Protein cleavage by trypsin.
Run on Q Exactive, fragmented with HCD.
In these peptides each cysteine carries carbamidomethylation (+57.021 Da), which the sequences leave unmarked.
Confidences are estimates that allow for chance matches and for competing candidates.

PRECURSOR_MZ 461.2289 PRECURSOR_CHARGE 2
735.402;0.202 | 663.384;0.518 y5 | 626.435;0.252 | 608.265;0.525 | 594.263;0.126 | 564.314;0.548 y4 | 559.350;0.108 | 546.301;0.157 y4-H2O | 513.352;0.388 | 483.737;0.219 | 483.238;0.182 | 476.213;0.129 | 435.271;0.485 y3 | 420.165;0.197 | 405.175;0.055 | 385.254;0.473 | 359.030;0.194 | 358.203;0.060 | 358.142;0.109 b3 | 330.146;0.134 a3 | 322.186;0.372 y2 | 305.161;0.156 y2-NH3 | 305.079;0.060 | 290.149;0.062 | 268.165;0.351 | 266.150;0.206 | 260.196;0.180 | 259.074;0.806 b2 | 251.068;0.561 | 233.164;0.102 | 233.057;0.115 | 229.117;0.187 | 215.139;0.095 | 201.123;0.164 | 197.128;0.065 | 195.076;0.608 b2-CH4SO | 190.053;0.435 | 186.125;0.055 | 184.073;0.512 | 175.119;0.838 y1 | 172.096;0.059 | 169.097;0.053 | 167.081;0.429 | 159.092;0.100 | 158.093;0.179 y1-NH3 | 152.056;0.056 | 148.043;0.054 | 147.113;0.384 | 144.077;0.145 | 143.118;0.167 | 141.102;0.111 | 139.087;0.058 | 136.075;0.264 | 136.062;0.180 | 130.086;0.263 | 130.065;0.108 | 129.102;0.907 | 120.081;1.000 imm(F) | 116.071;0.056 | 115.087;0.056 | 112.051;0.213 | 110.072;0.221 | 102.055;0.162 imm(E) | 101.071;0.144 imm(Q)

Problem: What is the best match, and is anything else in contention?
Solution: [-17.0265]-QM[+15.9949]VELFR
Confidence: very strong, 99%
Runners-up: nothing close

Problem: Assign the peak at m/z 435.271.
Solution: It is y3 at m/z 435.271: the last 3 residues (LFR), charge 1+.

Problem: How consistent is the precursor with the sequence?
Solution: The calculated value is m/z 461.2286, and the resulting error is +0.7 ppm.

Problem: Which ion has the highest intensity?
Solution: The ion imm(F) gives the peak at m/z 120.081; it corresponds to the immonium ion of phenylalanine.

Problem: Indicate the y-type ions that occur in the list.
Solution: y1, y2, y3, y4 and y5.